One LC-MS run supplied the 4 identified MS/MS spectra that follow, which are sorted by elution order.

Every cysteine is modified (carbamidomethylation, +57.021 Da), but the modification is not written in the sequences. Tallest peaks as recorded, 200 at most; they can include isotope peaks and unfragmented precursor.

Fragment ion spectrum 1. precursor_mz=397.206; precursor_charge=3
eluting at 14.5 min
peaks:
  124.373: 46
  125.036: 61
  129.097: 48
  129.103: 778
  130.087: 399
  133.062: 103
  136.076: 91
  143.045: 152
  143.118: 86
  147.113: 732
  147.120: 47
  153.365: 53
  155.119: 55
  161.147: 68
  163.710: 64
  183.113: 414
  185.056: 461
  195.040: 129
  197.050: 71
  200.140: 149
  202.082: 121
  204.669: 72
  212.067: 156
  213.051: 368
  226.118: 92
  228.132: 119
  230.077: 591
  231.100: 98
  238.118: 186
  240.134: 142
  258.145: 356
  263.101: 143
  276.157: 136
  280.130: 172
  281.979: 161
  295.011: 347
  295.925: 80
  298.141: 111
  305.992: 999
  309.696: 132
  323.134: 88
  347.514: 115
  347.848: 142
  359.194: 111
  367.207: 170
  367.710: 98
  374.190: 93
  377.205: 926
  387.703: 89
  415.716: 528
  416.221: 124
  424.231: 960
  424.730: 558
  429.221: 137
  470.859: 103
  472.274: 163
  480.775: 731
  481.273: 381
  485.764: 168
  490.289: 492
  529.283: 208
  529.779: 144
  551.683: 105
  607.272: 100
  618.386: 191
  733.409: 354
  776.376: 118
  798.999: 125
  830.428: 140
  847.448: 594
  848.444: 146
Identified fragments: y7++ at 424.231; y3 at 377.205; y1-H2O at 129.103; y1 at 147.113; y8++ at 480.775; y7 at 847.448; b2 at 230.077; y7++ isotope at 424.730; y7-NH3++ at 415.716; y4 at 490.289; y1-NH3 at 130.087; y8++ isotope at 481.273; b2-NH3 at 213.051; y2-H2O at 258.145; y6 at 733.409; y9-NH3++ at 529.283; y5 at 618.386; y6++ at 367.207; y4-H2O at 472.274; b2-H2O at 212.067; y7 isotope at 848.444; y9-NH3++ isotope at 529.779; y7-NH3 at 830.428; y2 at 276.157; y5++ at 309.696; y7-NH3++ isotope at 416.221; a2 at 202.082; y3-H2O at 359.194; y6++ isotope at 367.710; internal TE at 231.100
Assignment: DNINDKLTEK
Posterior probability: 0.99
Other possibilities: -
Calculated mass: 1188.5986 Da; Matched intensity: 64%; Backbone bonds with an ion: 8 of 9; Source protein: UV radiation resistance-associated gene protein (UVRAG, Q9P2Y5)

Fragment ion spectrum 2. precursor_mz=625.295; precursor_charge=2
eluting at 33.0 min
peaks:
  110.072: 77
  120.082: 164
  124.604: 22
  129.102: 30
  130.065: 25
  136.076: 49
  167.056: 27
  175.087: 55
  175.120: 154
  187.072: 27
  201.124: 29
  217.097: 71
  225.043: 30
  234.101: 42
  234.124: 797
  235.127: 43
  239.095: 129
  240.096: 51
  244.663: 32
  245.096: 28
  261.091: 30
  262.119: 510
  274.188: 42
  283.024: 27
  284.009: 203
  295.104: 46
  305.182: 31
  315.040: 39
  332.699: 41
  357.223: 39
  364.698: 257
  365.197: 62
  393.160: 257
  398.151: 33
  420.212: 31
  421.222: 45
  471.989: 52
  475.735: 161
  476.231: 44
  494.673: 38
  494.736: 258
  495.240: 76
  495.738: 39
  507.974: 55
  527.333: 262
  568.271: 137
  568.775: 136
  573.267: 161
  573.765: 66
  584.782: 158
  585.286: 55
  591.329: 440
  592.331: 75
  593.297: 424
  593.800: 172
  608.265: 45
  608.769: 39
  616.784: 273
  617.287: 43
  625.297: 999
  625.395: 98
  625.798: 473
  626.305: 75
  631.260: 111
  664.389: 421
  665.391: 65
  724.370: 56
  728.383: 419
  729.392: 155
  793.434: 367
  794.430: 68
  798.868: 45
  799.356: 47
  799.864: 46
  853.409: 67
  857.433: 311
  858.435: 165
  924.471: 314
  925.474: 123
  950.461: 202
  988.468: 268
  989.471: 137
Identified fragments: prec++ at 625.297; a2 at 234.124; b2 at 262.119; prec++ isotope at 625.798; y5 at 591.329; prec-CH4SO++ at 593.297; y6-CH4SO at 664.389; y6 at 728.383; y7-CH4SO at 793.434; y8-CH4SO at 924.471; y7 at 857.433; prec-NH3++ at 616.784; y8 at 988.468; y5-CH4SO at 527.333; y8++ at 494.736; y6++ at 364.698; b3 at 393.160; prec-CH4SO++ isotope at 593.800; y7 isotope at 858.435; F immonium at 120.082; y6 isotope at 729.392; y1 at 175.120; y9++ at 568.271; y8 isotope at 989.471; y9++ isotope at 568.775; y8-CH4SO isotope at 925.474; H immonium at 110.072; y8++ isotope at 495.240; y5 isotope at 592.331; prec++ 2nd isotope at 626.305; y6-CH4SO isotope at 665.391; y6++ isotope at 365.197; y3 at 421.222; prec-NH3++ isotope at 617.287; a2 isotope at 235.127; y2 at 274.188; y6-CH4SO++ at 332.699; y8++ 2nd isotope at 495.738; y3-CH4SO at 357.223; internal MEH at 398.151; y7-H2O++ at 420.212; internal ME at 261.091; b2-NH3 at 245.096
Assignment: NFMEHGLM(ox)VR
Posterior probability: 0.99
Other possibilities: -
Calculated mass: 1248.5743 Da; Matched intensity: 78%; Backbone bonds with an ion: 8 of 9; Source protein: UV radiation resistance-associated gene protein (UVRAG, Q9P2Y5)

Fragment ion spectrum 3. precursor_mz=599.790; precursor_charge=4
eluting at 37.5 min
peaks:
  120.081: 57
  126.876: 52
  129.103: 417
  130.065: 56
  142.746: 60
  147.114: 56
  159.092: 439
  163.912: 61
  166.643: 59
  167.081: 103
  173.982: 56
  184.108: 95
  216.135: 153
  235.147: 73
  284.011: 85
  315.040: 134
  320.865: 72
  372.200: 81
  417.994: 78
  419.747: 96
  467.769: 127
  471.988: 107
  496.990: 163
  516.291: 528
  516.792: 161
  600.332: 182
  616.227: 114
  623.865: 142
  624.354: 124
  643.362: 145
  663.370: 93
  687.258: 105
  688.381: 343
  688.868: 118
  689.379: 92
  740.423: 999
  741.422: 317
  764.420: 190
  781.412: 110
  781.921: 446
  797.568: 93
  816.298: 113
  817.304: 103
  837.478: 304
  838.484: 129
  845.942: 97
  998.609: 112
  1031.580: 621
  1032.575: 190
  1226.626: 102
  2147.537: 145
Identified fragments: y6 at 740.423; y9 at 1031.580; y9++ at 516.291; W immonium at 159.092; y1-H2O at 129.103; y12++ at 688.381; y6 isotope at 741.422; y7 at 837.478; y9 isotope at 1032.575; y9++ isotope at 516.792; internal SK at 216.135; y5 at 643.362; y11++ at 623.865; y7 isotope at 838.484; y8++ at 467.769; b5-H2O at 616.227; b7-H2O at 816.298; y13++ at 781.412; b6-H2O at 687.258; b7-H2O isotope at 817.304; y14++ at 845.942; y1 at 147.114
Assignment: QMMENAEWESKPPPPGWRPK isolated at M+1
Posterior probability: 0.90
Other possibilities: -
Calculated mass: 2394.1249 Da; Matched intensity: 64%; Backbone bonds with an ion: 10 of 19; Source protein: Phosphoinositide 3-kinase regulatory subunit 4 (PIK3R4, Q99570)

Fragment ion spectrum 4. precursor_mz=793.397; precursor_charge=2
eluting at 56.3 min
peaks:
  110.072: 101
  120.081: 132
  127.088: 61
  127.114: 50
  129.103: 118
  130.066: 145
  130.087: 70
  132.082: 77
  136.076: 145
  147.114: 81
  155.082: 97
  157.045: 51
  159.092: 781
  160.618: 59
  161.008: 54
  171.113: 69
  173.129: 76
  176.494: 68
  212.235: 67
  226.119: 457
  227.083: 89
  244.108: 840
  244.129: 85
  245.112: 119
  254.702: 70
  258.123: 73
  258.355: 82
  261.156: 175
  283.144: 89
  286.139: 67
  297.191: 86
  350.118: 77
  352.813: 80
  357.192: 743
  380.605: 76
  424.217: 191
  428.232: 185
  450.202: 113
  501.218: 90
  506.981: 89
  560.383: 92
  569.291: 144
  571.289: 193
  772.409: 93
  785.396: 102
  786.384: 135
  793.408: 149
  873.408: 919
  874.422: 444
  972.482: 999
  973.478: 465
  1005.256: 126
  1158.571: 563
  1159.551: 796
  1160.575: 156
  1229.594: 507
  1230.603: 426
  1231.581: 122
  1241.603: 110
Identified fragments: y8 at 972.482; y7 at 873.408; b2 at 244.108; W immonium at 159.092; b3 at 357.192; y9 at 1158.571; y10 at 1229.594; y8 isotope at 973.478; y10 isotope at 1230.603; y4 at 571.289; y3 at 424.217; b4 at 428.232; y2 at 261.156; Y immonium at 136.076; y6 at 786.384; F immonium at 120.081; b2 isotope at 245.112; y1-H2O at 129.103; internal SSQF at 450.202; y2-NH3 at 244.129; y1 at 147.114; internal AW at 258.123; y1-NH3 at 130.087; internal GL at 171.113
Assignment: WGLAWVSSQFYNK
Posterior probability: 0.99
Other possibilities: -
Calculated mass: 1584.7725 Da; Matched intensity: 64%; Backbone bonds with an ion: 10 of 12; Source protein: Beclin-1 (BECN1, Q14457)

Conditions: The biological material was derived from Homo sapiens. Protease used: trypsin. Fragmentation method: HCD.